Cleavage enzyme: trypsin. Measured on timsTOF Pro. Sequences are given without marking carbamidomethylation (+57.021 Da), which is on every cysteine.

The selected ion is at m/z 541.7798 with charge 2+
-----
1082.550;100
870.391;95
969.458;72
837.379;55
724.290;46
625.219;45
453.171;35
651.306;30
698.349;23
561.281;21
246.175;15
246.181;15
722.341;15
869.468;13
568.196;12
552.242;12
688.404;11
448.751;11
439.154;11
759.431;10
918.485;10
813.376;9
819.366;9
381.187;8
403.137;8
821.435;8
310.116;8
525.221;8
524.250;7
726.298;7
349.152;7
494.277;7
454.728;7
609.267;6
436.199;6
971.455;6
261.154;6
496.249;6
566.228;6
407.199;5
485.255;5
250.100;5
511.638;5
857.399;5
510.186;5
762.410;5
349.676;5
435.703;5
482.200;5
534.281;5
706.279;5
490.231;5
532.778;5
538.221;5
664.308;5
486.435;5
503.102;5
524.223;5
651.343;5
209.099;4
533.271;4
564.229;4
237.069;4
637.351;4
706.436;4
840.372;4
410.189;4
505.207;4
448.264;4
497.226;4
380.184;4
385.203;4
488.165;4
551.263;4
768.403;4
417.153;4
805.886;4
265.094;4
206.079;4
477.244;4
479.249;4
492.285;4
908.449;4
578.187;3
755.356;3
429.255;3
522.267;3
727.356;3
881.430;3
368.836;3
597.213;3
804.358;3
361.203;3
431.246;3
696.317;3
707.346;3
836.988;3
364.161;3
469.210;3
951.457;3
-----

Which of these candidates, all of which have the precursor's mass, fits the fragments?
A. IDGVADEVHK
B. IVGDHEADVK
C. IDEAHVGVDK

B, i.e. IVGDHEADVK. Match counts for b and y ions: 4 for A, 14 for B and 3 for C.

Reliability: 99%
Fragment annotation: 246.181 -> y2+, 310.116 -> int(GDH), 349.676 -> y6++, 361.203 -> y3+, 385.203 -> b4+, 410.189 -> b8-H2O++, 435.703 -> y8++, 439.154 -> int(GDHE), 453.171 -> int(DHEA), 522.267 -> b5+, 532.778 -> parent-H2O++, 533.271 -> parent-NH3++, 561.281 -> y5+, 651.306 -> b6+, 698.349 -> y6+, 722.341 -> b7+, 813.376 -> y7+, 819.366 -> b8-H2O+, 837.379 -> b8+, 870.391 -> y8+, 951.457 -> y9-H2O+, 969.458 -> y9+, 1082.550 -> parent+